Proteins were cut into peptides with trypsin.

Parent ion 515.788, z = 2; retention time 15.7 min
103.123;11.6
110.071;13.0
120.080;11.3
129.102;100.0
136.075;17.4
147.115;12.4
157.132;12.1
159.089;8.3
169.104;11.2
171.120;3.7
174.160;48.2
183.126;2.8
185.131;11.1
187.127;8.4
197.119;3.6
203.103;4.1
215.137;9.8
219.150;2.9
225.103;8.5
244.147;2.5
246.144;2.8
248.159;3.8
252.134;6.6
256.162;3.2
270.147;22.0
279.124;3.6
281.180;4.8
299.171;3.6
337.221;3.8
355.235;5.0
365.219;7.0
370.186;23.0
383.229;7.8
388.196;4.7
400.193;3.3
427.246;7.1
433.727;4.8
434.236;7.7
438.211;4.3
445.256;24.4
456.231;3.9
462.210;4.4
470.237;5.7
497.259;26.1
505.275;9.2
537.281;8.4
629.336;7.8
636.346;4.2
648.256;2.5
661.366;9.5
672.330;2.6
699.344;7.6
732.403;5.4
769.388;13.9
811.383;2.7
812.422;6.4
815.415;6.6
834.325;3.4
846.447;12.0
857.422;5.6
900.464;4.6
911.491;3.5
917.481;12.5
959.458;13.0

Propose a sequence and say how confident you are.
IANAGVAWTK
Chance of being right: 99%

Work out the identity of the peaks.
129.102,y1-H2O
147.115,y1
157.132,a2
159.089,Imm-W
185.131,b2
248.159,y2
299.171,b3
434.236,y3
505.275,y4
661.366,y6
732.403,y7
846.447,y8
900.464,y9-NH3
917.481,y9

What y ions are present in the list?
y1, y2, y3, y4, y6, y7, y8 and y9.